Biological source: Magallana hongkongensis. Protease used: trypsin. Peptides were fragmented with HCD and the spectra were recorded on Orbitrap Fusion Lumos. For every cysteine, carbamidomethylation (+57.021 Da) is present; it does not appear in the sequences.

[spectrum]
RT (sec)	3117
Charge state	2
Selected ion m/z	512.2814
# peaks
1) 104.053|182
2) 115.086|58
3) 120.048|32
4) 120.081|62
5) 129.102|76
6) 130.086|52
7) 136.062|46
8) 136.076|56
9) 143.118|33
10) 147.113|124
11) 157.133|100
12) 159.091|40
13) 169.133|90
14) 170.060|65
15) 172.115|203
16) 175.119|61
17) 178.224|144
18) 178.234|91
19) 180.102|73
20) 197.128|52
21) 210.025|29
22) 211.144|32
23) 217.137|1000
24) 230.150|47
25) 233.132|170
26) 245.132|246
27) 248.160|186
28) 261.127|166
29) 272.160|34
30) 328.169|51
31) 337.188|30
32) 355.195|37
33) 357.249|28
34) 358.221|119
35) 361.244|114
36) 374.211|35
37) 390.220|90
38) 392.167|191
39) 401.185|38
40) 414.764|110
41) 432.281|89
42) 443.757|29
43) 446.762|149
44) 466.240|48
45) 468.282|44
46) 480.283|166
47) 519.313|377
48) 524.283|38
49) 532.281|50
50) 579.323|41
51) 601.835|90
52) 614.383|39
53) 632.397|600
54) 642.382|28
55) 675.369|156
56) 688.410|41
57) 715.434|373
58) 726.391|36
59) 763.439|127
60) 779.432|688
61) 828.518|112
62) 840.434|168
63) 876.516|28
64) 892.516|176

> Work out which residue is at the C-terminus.
Lysine [K].

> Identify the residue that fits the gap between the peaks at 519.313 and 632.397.
The distance between the peaks is 113.084, which fits the residue mass of leucine or isoleucine (L/I), 113.084.

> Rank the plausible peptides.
{"MLM[Oxidation]LSALTK": 0.99}

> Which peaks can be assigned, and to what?
Imm-M (104.05), y1-H2O (129.10), y1-NH3 (130.09), y1 (147.11), a2 (217.14), y2-H2O (230.15), int. LM[Oxidation]-CO (233.13), b2 (245.13), y2 (248.16), int. LM[Oxidation] (261.13), int. LSA (272.16), b3-CH4SO (328.17), y7-CH4SO^2 (358.22), y3 (361.24), int. LM[Oxidation]L (374.21), y7^2 (390.22), b3 (392.17), y8-CH4SO^2 (414.76), y4 (432.28), y8^2 (446.76), precursor-CH4SO^2 (480.28), y5 (519.31), y6-H2O (614.38), y6 (632.40), y7-CH4SO (715.43), y7 (779.43), y8-CH4SO (828.52), y8 (892.52)

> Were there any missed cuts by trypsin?
None present.

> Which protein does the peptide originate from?
Uncharacterized protein (CGI_10007243, K1QDT3, Magallana gigas), residues 84 to 92.

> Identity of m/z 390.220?
m/z 390.220 represents y7^2, namely the last 7 residues (MLSALTK), charge 2+.

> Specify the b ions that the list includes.
b2 and b3.